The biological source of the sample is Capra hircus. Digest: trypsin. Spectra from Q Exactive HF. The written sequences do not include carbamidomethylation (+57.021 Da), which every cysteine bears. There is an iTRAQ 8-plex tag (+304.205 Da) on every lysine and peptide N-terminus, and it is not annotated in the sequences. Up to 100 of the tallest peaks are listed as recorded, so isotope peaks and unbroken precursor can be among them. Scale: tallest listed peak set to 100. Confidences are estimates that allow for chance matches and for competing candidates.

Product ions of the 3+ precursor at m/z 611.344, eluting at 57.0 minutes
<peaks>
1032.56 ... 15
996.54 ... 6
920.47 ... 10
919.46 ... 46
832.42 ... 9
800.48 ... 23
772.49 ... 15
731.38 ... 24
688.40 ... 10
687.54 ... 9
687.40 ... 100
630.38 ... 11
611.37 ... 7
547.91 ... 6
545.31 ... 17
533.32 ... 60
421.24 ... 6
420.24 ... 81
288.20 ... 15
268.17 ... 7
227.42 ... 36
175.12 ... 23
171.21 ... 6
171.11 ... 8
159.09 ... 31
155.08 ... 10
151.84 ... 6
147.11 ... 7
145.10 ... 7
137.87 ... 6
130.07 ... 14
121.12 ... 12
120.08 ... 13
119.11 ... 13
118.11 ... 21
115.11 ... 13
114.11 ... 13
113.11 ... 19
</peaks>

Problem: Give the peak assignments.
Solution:
ion	m/z
tag reporter	113.11
tag reporter	114.11
tag reporter	115.11
tag reporter	118.11
tag reporter	119.11
tag reporter	121.12
int(PG)	155.08
imm W	159.09
y1+	175.12
y2+	288.20
b1+	420.24
b2+	533.32
y4+	545.31
b3+	630.38
b4+	687.40
b4+ 13C	688.40
y5+	731.38
a5+	772.49
b5+	800.48
y6+	832.42
y7+	919.46
y7+ 13C	920.47
y8+	1032.56

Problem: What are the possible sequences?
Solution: DLPGIISTWQELR [0.99]

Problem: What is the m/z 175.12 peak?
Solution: The annotation at m/z 175.12 is y1+, which stands for the last residue (R), charge 1+.

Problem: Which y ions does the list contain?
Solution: y1, y2, y4, y5, y6, y7 and y8.